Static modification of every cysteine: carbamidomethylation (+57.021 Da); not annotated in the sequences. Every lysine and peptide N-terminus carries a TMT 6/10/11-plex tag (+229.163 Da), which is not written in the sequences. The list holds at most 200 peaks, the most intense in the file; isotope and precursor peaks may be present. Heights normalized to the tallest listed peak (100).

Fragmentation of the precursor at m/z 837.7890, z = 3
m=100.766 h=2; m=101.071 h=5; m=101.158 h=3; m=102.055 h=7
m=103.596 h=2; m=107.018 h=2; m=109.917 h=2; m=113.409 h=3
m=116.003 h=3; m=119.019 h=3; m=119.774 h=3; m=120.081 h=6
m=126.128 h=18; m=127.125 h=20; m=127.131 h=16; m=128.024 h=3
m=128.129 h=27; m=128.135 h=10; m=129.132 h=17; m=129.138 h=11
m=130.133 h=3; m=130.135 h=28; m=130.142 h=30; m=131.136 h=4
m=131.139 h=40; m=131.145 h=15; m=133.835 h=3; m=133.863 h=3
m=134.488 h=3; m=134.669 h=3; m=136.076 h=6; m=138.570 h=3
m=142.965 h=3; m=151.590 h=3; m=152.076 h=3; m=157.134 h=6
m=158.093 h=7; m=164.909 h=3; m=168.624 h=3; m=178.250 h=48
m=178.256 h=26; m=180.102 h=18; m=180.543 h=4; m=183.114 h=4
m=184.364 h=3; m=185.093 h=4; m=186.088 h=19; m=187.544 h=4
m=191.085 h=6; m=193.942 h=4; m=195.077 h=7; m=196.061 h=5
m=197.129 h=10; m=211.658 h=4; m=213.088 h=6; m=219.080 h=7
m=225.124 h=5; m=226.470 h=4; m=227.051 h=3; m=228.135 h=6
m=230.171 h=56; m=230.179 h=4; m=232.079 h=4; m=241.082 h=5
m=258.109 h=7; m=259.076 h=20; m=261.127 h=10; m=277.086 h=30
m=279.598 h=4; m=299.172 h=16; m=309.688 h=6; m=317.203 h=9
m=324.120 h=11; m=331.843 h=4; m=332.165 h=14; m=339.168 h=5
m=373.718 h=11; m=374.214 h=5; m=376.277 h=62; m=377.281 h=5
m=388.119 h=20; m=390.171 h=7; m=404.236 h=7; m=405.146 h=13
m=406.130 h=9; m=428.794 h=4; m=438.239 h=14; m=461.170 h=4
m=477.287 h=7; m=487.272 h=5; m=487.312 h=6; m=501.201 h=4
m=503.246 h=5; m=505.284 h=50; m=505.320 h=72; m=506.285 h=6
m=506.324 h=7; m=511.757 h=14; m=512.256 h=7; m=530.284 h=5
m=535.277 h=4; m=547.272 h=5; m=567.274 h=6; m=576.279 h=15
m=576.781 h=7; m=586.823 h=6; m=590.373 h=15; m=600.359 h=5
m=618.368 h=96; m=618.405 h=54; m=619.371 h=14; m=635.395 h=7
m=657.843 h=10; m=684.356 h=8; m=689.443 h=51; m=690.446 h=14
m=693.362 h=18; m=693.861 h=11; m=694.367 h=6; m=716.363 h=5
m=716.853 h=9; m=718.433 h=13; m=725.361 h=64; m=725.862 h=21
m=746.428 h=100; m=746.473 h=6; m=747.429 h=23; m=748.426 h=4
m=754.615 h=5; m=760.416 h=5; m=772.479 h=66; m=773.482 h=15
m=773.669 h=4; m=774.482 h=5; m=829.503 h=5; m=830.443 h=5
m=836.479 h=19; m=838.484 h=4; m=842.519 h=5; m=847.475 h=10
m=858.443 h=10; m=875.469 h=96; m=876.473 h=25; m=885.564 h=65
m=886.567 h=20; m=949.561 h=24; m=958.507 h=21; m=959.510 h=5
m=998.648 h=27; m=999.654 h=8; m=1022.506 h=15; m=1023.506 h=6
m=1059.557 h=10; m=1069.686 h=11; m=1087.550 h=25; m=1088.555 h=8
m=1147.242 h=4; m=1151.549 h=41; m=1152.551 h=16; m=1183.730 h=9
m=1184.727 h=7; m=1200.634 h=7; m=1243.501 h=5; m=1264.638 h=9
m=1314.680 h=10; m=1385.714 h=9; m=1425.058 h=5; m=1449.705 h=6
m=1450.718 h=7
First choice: SSTLQEM(+15.99)ELNAIIM(+15.99)ALEK
How sure: almost certain
Modified residues: oxidation on M7 and oxidation on M14
Monoisotopic mass: 2510.3378 Da
Precursor error: +2.9 ppm
Cleavages seen: 15 of 17
Source protein: Sigma54 specific transcriptional regulator, Fis family (Dhaf_1900, B8FQQ1)
Location: 672-689
Observed mass: 2510.345 Da
Order not fixed by the main ion series: N10-A11, I13-M14
Identified fragments: 101.071 imm(Q), 102.055 imm(E), 126.128 reporter ion, 127.125 reporter ion, 127.131 reporter ion, 128.129 reporter ion, 128.135 reporter ion, 129.132 reporter ion, 129.138 reporter ion, 130.133 reporter ion, 130.135 reporter ion, 130.142 reporter ion, 131.136 reporter ion, 131.139 reporter ion, 131.145 reporter ion, 158.093 int NA-CO, 186.088 int NA, 191.085 int M(+15.99)A-CO, 219.080 int M(+15.99)A, 228.135 int LN, 230.171 whole tag, 258.109 int QE, 259.076 int EM(+15.99)-H2O, 261.127 int IM(+15.99), 277.086 int EM(+15.99), 299.172 int LNA, 317.203 b1, 332.165 int IM(+15.99)A, 374.214 int IIM(+15.99), 376.277 y1, 377.281 y1 iso1, 388.119 int EM(+15.99)E-H2O, 390.171 int M(+15.99)EL, 404.236 b2, 405.146 int QEM(+15.99), 406.130 int EM(+15.99)E, 477.287 a3, 487.272 b3-H2O, 487.312 y2-H2O, 505.284 b3, 505.320 y2, 506.285 b3 iso1, 506.324 y2 iso1, 590.373 a4, 600.359 b4-H2O, 618.368 b4, 618.405 y3, 619.371 b4 iso1, 689.443 y4, 690.446 y4 iso1, 718.433 a5, 746.428 b5, 747.429 b5 iso1, 748.426 b5 iso2, 772.479 y5-CH4SO, 773.482 y5-CH4SO iso1, 774.482 y5-CH4SO iso2, 847.475 a6, 858.443 b6-NH3, 875.469 b6, 876.473 b6 iso1, 885.564 y6-CH4SO, 886.567 y6-CH4SO iso1, 949.561 y6, 958.507 b7-CH4SO, 959.510 b7-CH4SO iso1, 998.648 y7-CH4SO, 999.654 y7-CH4SO iso1, 1022.506 b7, 1023.506 b7 iso1, 1069.686 y8-CH4SO, 1087.550 b8-CH4SO, 1088.555 b8-CH4SO iso1, 1151.549 b8, 1152.551 b8 iso1, 1183.730 y9-CH4SO, 1184.727 y9-CH4SO iso1, 1200.634 b9-CH4SO, 1264.638 b9, 1314.680 b10-CH4SO, 1385.714 b11-CH4SO, 1449.705 b11, 1450.718 b11 iso1

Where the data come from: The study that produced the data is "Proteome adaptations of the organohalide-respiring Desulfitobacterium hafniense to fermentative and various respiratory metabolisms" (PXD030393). Sample origin: Desulfitobacterium hafniense DCB-2. Protease for the digest: trypsin. The spectra come from Orbitrap Fusion Lumos, and fragmentation was by HCD.